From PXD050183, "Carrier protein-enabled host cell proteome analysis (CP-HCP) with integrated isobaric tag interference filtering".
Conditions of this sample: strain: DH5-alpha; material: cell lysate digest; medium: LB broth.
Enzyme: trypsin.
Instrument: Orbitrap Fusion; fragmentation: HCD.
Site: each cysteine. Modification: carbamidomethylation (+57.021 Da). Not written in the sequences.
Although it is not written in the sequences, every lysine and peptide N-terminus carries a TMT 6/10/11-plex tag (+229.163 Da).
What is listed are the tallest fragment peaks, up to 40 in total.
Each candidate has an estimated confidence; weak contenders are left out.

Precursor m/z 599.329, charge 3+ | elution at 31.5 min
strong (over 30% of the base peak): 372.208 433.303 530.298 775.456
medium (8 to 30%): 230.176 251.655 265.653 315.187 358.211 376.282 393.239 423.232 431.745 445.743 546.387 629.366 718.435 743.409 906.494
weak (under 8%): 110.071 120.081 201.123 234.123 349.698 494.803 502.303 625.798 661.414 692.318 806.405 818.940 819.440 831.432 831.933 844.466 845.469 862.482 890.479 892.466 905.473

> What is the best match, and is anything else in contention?
YHVNFMGGDLGK
Match confidence: high

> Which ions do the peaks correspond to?
b4++ at 372.208, b2 at 530.298, y6 at 775.456, y2 at 433.303, b5++ at 445.743, y3 at 546.387, b3++ at 315.187, b2++ at 265.653, b4 at 743.409, b3 at 629.366, y1 at 376.282, y7 at 906.494, b1 at 393.239, y5 at 718.435, imm. F at 120.081, imm. H at 110.071, y4 at 661.414, a2 at 502.303, b5 at 890.479, b9++ at 625.798, a5 at 862.482

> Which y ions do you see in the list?
y1, y2, y3, y4, y5, y6 and y7.

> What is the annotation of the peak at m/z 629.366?
The peak at m/z 629.366 belongs to b3, i.e. the first 3 residues (YHV), charge 1+.